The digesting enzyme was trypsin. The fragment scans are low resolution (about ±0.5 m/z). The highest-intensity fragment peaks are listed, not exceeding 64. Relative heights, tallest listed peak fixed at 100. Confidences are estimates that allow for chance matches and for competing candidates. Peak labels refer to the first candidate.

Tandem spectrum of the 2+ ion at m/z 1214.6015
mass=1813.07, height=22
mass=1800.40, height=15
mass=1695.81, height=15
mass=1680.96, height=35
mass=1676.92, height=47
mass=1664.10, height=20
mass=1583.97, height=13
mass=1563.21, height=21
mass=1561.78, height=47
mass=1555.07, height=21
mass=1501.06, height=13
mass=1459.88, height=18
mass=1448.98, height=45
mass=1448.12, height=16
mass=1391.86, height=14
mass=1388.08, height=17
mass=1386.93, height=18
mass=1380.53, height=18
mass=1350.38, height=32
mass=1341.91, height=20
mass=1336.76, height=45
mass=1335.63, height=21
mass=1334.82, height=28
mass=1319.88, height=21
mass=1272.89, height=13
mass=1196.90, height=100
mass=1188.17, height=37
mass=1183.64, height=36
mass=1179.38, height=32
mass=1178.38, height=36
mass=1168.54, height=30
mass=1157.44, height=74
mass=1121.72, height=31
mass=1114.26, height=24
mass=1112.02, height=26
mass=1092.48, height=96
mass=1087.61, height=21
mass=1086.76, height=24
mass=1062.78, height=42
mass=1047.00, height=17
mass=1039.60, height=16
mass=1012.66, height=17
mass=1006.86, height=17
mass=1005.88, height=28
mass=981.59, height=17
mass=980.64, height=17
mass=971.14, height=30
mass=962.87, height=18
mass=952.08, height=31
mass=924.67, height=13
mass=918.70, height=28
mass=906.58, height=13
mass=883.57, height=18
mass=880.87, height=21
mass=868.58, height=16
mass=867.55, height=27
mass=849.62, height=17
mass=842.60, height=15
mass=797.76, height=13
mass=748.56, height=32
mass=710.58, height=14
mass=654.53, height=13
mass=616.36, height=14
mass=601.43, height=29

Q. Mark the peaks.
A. y5 601.43, y6 +F 748.56, y8 +GI 918.70, y12 1334.82, y13 +N 1448.98, y14 +I 1561.78, y15 +D 1676.92, y16 +K[+8.0142] 1813.07, y20++ 1121.72, y21++ +A 1157.44, b6 616.36, b8 +K[+8.0142]D 867.55, b9 +I 980.64, b12 +NEI 1336.76, b16 1680.96, b8-H2O 849.62, b8 M+1 868.58, y12 M+1 1335.63

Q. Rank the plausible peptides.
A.
#1 DATQAEK[+8.0142]DINEISSGIFAFNNK[+8.0142]	99%

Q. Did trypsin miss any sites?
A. There are none.

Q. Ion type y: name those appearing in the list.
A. y5, y6, y8, y12, y13, y14, y15, y16, y20 and y21.